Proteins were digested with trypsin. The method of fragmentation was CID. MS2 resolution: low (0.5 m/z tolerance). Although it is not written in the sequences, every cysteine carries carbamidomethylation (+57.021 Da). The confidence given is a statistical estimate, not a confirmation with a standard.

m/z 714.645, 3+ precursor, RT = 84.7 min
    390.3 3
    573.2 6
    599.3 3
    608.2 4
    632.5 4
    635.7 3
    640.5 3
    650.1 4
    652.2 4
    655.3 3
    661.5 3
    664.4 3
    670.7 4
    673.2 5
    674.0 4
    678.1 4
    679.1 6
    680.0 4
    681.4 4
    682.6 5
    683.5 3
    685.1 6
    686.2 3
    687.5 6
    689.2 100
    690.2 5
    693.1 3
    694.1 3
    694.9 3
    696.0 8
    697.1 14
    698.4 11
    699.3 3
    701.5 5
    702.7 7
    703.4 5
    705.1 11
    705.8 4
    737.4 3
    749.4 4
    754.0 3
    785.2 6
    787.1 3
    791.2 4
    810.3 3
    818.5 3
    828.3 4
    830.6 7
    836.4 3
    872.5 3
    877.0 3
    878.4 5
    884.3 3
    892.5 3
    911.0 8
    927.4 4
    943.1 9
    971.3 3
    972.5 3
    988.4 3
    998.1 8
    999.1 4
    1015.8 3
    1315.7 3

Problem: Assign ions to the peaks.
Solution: y5 = 698.4; y6 +W = 884.3; y7 +S = 971.3; y9²⁺ +DE = 608.2; y11²⁺ +SV = 701.5; y15²⁺ = 878.4; y16²⁺ +E = 943.1; b5 = 573.2; b9 = 927.4; b16²⁺ = 911.0; b6-H2O = 652.2; b8-H2O = 810.3; y5 isotope = 699.3

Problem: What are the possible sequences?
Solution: AWEADPASVDESWDNFFR (confidence 99%)